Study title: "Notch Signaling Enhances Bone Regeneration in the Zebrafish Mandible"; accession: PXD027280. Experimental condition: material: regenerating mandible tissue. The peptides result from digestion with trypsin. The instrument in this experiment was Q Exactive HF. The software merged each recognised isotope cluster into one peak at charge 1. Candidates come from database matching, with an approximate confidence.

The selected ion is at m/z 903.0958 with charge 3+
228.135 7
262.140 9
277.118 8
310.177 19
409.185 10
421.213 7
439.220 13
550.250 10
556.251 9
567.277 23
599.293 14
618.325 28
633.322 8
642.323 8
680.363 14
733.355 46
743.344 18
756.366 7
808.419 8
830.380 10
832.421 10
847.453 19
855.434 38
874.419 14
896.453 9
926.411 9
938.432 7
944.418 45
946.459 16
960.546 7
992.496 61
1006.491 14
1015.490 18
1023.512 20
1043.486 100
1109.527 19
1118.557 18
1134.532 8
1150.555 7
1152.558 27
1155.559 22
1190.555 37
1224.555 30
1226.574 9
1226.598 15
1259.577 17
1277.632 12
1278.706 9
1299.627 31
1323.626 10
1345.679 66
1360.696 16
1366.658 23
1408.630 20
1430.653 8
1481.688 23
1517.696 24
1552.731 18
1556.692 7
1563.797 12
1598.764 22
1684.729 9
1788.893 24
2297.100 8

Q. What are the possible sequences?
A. AEAHFSLVHYAGTVDYNVN[Deamidated]GWLDK (0.99)

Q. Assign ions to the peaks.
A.
262.14  y2
618.33  y5
733.36  y6
832.42  y7
946.46  y8
1109.53  y9
1224.56  y10
1323.63  y11
1481.69  y13
1552.73  y14
409.19  b4
556.25  b5
756.37  b7
855.43  b8
992.50  b9
1155.56  b10
1226.60  b11
1598.76  b15
938.43  b17^2
1366.66  b13-H2O